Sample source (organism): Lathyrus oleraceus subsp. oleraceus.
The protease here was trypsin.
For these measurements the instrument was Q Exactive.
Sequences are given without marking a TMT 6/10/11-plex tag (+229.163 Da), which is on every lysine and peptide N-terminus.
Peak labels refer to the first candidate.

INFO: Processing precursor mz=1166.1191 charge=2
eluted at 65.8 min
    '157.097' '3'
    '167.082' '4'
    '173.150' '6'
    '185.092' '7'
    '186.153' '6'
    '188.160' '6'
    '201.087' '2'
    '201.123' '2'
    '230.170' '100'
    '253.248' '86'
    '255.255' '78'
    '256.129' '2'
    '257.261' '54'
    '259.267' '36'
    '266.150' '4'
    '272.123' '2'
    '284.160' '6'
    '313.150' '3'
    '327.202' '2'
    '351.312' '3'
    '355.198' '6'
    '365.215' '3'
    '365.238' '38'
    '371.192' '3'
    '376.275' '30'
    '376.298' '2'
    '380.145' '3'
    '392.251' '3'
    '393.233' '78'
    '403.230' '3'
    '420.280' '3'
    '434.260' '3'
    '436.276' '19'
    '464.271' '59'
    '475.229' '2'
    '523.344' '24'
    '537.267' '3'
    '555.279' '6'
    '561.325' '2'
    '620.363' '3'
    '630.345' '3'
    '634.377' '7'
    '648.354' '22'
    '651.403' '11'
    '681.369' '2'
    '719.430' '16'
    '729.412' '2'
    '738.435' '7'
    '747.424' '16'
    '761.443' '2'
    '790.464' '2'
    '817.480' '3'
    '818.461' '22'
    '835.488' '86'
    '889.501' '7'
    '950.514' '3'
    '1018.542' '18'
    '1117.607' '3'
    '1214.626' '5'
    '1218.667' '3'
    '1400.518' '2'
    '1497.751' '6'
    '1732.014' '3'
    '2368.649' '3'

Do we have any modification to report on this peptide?
No modifications to list.

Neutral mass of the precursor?
2330.224 Da, the result of (m/z minus 1.00728) times 2.

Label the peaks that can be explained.
y1 +K	376.28
y2 +F	523.34
y3 +Q	651.40
y4 +S	738.44
y5 +P	835.49
y6 +D	950.51
y8 +TY	1214.63
b1 +Y	393.23
b2 +A	464.27
b3 +P	561.33
b4 +S	648.35
b5 +V	747.42
b6 +A	818.46
b7 +A	889.50
b8 +E	1018.54
b9 +V	1117.61
b10 +T	1218.67
y3-NH3	634.38
y5-H2O	817.48
b4-H2O	630.35
b5-H2O	729.41
a1	365.24
a2	436.28
a4	620.36
a5	719.43
a6	790.46
internal-PS-CO	157.10
internal-PS-H2O	167.08
internal-PS	185.09
internal-AE	201.09
internal-VT	201.12
internal-APS	256.13
internal-PSV-H2O	266.15
internal-AAE	272.12
internal-PSV	284.16
internal-PSQ	313.15
internal-APSV	355.20
internal-VAAE	371.19
internal-TYD	380.15
internal-PSVAAE	555.28
intact tag	230.17

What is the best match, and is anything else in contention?
YAPSVAAEVTYDPSQFK
Confidence in the match: 0.99

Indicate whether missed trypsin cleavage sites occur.
Missed sites: 0.

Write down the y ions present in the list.
y1, y2, y3, y4, y5, y6 and y8.